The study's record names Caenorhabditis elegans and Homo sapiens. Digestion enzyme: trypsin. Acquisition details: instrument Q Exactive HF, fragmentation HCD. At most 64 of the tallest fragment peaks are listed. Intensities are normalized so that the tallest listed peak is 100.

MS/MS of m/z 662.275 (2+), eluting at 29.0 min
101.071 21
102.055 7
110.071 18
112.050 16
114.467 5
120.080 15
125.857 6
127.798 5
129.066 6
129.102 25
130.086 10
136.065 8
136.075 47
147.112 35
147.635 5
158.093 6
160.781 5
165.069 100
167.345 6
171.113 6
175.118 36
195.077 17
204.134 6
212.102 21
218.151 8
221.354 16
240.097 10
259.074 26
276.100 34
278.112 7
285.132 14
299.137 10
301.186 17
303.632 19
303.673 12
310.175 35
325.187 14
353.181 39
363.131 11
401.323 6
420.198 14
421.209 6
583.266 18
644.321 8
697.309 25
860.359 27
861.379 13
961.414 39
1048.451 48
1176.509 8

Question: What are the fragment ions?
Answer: {"Q immonium": 101.071, "Y immonium": 136.075, "y_1-NH3": 158.093, "y_1": 175.118, "b_2-CH4SO": 212.102, "b_2-NH3": 259.074, "b_2": 276.100, "b_3": 363.131, "y_3": 420.198, "y_4": 583.266, "y_5": 697.309, "y_6": 860.359, "y_7": 961.414, "y_8": 1048.451, "y_9": 1176.509}

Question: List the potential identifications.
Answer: M[Oxidation]QSTYNYNMR
Reliability: 99%

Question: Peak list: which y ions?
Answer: y1, y3, y4, y5, y6, y7, y8 and y9.

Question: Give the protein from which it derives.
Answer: Double-stranded RNA-binding protein Staufen homolog 1 (STAU1, O95793, Homo sapiens), residues 99 to 108.